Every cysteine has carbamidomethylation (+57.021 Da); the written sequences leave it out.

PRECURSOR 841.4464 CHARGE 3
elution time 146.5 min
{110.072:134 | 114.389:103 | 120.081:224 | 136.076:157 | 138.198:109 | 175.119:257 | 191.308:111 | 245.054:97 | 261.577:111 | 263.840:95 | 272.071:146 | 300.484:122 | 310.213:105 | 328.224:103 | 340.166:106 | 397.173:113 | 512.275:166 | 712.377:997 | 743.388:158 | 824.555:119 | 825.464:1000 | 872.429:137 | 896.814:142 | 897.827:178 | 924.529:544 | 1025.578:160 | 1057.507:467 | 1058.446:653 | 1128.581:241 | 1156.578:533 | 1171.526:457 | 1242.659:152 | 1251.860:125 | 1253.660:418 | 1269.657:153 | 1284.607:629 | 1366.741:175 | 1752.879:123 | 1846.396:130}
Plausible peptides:
* MRLGDAVEQGVINNTVLGYFIGR (very likely)
Modified residues: none; Elemental formula: C111H180N32O33S; Explained intensity: 56%; Bonds covered: 10 of 22; Source protein: Glycine--tRNA ligase (GARS1, P41250); Position in protein: 390-412; Organism: Homo sapiens
Peak assignments: immonium F (120.081); immonium Y (136.076); y(1) (175.119); y(6) (712.377); b(7) (743.388); y(7) (825.464); b(8) (872.429); y(8) (924.529); y(9) (1025.578); b(10) (1057.507); a(11) (1128.581); b(11) (1156.578); y(11) (1253.660); b(12) (1269.657); y(12) (1366.741)

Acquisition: Sampled organism(s): Homo sapiens. Sample details: material: stimulated saliva; extract: LysC and trypsin digest; method: nano-LC C18 reversed phase, Q Exactive HF, top12 DDA HCD. Protein cleavage by trypsin. Fragmentation was carried out by HCD.